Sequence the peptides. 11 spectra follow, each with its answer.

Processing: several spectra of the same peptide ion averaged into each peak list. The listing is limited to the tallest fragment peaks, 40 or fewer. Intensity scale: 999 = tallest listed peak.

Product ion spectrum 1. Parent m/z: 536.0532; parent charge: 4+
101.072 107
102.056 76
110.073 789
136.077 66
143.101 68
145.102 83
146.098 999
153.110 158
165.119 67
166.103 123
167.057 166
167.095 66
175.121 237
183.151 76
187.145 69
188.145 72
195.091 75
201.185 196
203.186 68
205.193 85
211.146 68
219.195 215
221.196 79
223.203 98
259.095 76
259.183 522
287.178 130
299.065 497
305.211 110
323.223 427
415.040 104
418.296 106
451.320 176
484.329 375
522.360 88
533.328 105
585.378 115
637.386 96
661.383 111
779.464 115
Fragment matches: 451.320 y1; 522.360 y2; 637.386 y3; 418.296 b1; 533.328 b2; 661.383 b3; 101.072 Imm-Q; 305.211 tag ion
Best candidate: (itraq8)-IDQLSSDVQTLN(deam)AK(itraq8) (prob. 0.90)
Theoretical neutral mass: 2140.1837 Da
Explained intensity: 12%
From protein: Major outer membrane lipoprotein Lpp (lpp, P69776)
Residues: 27-40

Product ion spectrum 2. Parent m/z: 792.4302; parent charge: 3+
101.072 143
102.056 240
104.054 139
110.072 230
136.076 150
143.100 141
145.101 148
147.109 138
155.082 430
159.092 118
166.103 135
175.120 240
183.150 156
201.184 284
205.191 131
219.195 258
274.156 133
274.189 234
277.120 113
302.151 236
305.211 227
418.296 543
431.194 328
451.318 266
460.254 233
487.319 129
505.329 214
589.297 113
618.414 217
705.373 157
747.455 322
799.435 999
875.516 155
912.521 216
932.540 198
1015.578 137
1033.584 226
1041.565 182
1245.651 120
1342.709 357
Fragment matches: 175.120 y1; 274.189 y2; 460.254 y4; 589.297 y5; 799.435 y7; 912.521 y8; 1041.565 y9; 1245.651 y11; 1342.709 y12; 418.296 b1; 505.329 b2; 618.414 b3; 747.455 b4; 875.516 b5; 932.540 b6; 1033.584 b7; 487.319 b2-H2O; 1015.578 b7-H2O; 155.082 int(PG); 277.120 int(FE); 302.151 int(PGF); 431.194 int(PGFE); 101.072 Imm-Q; 102.056 Imm-E; 305.211 tag ion
Best candidate: (itraq8)-ISLEQGTPGFELPLEGEVR (prob. 0.99)
Theoretical neutral mass: 2374.2687 Da
Explained intensity: 72%

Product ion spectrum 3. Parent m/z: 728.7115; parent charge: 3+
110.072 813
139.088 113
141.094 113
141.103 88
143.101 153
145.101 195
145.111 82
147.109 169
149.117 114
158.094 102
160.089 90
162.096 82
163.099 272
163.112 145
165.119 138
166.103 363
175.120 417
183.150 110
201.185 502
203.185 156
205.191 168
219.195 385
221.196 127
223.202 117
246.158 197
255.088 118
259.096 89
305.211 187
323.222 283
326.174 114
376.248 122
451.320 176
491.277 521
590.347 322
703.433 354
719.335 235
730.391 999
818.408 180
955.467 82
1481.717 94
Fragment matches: 175.120 y1; 246.158 y2; 719.335 y6; 818.408 y7; 955.467 y8; 1481.717 y13; 376.248 b1; 491.277 b2; 590.347 b3; 703.433 b4; 158.094 y1-NH3; 326.174 int(PLD); 110.072 Imm-H; 305.211 tag ion
Best candidate: (itraq8)-ADVLPLDSNHVNTEEAR (prob. 0.99)
Theoretical neutral mass: 2183.1125 Da
Explained intensity: 41%
From protein: Aspartate--tRNA ligase (aspS, P21889)
Residues: 105-121

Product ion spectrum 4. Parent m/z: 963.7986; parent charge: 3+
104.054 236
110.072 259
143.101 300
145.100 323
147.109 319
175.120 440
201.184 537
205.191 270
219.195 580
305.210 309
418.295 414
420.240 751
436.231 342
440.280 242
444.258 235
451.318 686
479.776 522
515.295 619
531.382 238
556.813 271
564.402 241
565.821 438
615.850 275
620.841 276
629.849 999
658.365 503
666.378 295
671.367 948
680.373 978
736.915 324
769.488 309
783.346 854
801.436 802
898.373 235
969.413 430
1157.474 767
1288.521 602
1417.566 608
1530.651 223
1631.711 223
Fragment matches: 175.120 y1; 436.231 y3; 783.346 y6; 898.373 y7; 969.413 y8; 1157.474 y10; 104.054 Imm-M; 305.210 tag ion
Best candidate: (itraq8)-E(pyro)VRDYAAAQTIEVGMADMSENFR (prob. 0.90)
Theoretical neutral mass: 2888.3740 Da
Explained intensity: 20%

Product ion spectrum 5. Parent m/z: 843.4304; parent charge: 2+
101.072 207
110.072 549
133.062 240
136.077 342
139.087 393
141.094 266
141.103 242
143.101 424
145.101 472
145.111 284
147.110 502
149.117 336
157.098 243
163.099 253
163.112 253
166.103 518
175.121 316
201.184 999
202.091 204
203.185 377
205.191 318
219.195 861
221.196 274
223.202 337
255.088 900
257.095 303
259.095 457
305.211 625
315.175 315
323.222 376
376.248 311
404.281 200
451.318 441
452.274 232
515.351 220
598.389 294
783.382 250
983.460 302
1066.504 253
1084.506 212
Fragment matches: 133.062 y1; 376.248 b1; 783.382 b4; 983.460 b6; 1084.506 b7; 1066.504 b7-H2O; 136.077 Imm-Y; 305.211 tag ion
Best candidate: (itraq8)-AYEDAETVTGVIN (prob. 0.90)
Theoretical neutral mass: 1684.8462 Da
Explained intensity: 17%
From protein: Small ribosomal subunit protein bS1 (rpsA, P0AG67)
Residues: 101-113

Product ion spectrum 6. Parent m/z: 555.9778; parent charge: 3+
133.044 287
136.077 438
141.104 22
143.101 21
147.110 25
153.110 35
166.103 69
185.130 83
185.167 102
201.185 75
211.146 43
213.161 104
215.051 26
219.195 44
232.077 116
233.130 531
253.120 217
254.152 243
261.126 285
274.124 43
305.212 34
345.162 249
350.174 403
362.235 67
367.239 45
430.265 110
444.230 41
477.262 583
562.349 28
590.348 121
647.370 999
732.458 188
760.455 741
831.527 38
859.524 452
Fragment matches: 253.120 y2; 350.174 y3; 362.235 b1; 477.262 b2; 590.348 b3; 647.370 b4; 760.455 b5; 859.524 b6; 562.349 a3; 732.458 a5; 831.527 a6; 185.130 int(IA); 185.167 int(LV-CO); 211.146 int(LP); 213.161 int(LV); 232.077 int(AC(cam)); 233.130 int(PY-CO); 261.126 int(PY); 274.124 int(C(cam)L); 345.162 int(IAC(cam)); 444.230 int(VIAC(cam)); 133.044 Imm-C(cam); 136.077 Imm-Y; 305.212 tag ion
Best candidate: (itraq8)-GDLGLVIAC(cam)LPYA (prob. 0.99)
Theoretical neutral mass: 1664.9114 Da
Explained intensity: 90%
From protein: Large ribosomal subunit protein bL35 (rpmI, P0A7Q1)
Residues: 53-65

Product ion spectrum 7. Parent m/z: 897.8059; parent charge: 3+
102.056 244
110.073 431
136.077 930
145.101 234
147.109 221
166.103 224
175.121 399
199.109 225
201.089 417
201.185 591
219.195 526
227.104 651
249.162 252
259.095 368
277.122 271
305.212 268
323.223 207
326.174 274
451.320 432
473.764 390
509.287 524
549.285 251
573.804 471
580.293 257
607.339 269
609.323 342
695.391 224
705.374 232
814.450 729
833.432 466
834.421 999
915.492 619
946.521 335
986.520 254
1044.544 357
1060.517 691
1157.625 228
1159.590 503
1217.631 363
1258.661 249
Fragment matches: 175.121 y1; 814.450 y8; 915.492 y9; 1044.544 y10; 1157.625 y11; 549.285 b2; 705.374 b4; 834.421 b5; 1060.517 b7; 1159.590 b8; 1258.661 b9; 326.174 int(VEP); 102.056 Imm-E; 136.077 Imm-Y; 305.212 tag ion
Best candidate: (itraq8)-EN(deam)GVEPEVVLYLETPADAATLR (prob. 0.99)
Theoretical neutral mass: 2690.3957 Da
Explained intensity: 44%
From protein: Uncharacterized protein YfgD (yfgD, P76569)
Residues: 25-46

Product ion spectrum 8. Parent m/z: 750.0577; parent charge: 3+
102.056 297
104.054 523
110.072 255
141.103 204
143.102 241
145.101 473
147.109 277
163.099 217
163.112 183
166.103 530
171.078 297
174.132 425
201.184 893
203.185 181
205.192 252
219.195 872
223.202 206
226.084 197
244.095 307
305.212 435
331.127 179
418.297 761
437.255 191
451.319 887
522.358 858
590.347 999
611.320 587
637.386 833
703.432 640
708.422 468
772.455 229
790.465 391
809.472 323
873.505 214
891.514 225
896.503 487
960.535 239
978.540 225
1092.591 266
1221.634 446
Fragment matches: 451.319 y1; 522.358 y2; 637.386 y3; 708.422 y4; 809.472 y5; 896.503 y6; 418.297 b1; 590.347 b3; 703.432 b4; 790.465 b5; 891.514 b6; 978.540 b7; 1092.591 b8; 1221.634 b9; 772.455 b5-H2O; 873.505 b6-H2O; 960.535 b7-H2O; 226.084 int(NE-H2O); 244.095 int(NE); 331.127 int(SNE); 102.056 Imm-E; 104.054 Imm-M; 305.212 tag ion
Best candidate: (itraq8)-IGDISTSNEMSTADAK(itraq8) (prob. 0.99)
Theoretical neutral mass: 2247.1514 Da
Explained intensity: 62%
From protein: Uncharacterized protein YahO (yahO, P75694)
Residues: 40-55

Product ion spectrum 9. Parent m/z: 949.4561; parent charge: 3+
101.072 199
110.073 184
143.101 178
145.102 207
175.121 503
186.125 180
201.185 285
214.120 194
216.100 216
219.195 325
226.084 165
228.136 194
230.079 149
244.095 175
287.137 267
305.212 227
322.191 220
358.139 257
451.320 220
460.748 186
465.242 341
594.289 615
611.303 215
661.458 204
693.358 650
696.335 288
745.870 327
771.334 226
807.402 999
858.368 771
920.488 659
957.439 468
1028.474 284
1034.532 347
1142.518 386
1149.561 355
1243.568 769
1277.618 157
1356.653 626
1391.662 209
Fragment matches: 175.121 y1; 322.191 y2; 611.303 y5; 771.334 y6; 858.368 y7; 957.439 y8; 1028.474 y9; 1142.518 y10; 1243.568 y11; 1356.653 y12; 465.242 b1; 594.289 b2; 693.358 b3; 807.402 b4; 920.488 b5; 1034.532 b6; 1149.561 b7; 1277.618 b8; 1391.662 b9; 186.125 int(VN-CO); 214.120 int(VN); 216.100 int(TN); 228.136 int(NI); 230.079 int(ND); 244.095 int(DQ); 287.137 int(TNA); 358.139 int(NDQ); 101.072 Imm-Q; 305.212 tag ion
Best candidate: (itraq8)-C(cam)EVNINDQNVITNAVSC(cam)GTMFR (prob. 0.99)
Theoretical neutral mass: 2845.3464 Da
Explained intensity: 81%
From protein: Hydrogenase-1 large chain (hyaB, P0ACD8)
Residues: 33-54

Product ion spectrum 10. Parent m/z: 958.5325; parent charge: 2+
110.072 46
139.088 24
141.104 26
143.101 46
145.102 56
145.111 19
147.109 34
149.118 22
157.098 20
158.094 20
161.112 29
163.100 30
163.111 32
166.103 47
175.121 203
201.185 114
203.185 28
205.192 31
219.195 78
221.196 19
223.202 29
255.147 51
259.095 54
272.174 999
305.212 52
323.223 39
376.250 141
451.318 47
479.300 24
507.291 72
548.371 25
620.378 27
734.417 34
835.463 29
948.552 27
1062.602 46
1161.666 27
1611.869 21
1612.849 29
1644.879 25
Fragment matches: 175.121 y1; 272.174 y2; 376.250 b1; 507.291 b2; 620.378 b3; 734.417 b4; 835.463 b5; 948.552 b6; 1062.602 b7; 1161.666 b8; 1644.879 b13; 158.094 y1-NH3; 255.147 y2-NH3; 479.300 a2; 157.098 int(VG); 305.212 tag ion
Best candidate: (itraq8)-AMLNTLNVGPTLDPR (prob. 0.99)
Theoretical neutral mass: 1915.0504 Da
Explained intensity: 66%
From protein: ECA polysaccharide chain length modulation protein (wzzE, P0AG00)
Residues: 287-301

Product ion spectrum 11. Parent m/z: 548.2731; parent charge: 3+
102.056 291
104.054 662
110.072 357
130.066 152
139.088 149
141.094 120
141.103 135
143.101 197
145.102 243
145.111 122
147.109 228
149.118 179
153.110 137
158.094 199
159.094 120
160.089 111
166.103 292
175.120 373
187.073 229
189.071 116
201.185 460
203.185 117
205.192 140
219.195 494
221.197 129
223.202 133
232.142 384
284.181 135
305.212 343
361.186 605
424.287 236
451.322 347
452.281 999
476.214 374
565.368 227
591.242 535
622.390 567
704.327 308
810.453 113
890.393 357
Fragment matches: 175.120 y1; 232.142 y2; 361.186 y3; 476.214 y4; 591.242 y5; 704.327 y6; 890.393 y8; 452.281 b1; 565.368 b2; 622.390 b3; 810.453 b5; 158.094 y1-NH3; 424.287 a1; 187.073 int(GE); 189.071 int(GM); 102.056 Imm-E; 104.054 Imm-M; 305.212 tag ion
Best candidate: (itraq8)-FIGMGEIDDEGR (prob. 0.99)
Theoretical neutral mass: 1641.7975 Da
Explained intensity: 61%
From protein: tRNA pseudouridine synthase B (truB, P60340)
Residues: 291-302

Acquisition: The biological source of the sample is Escherichia coli. The peptide ions were fragmented by HCD.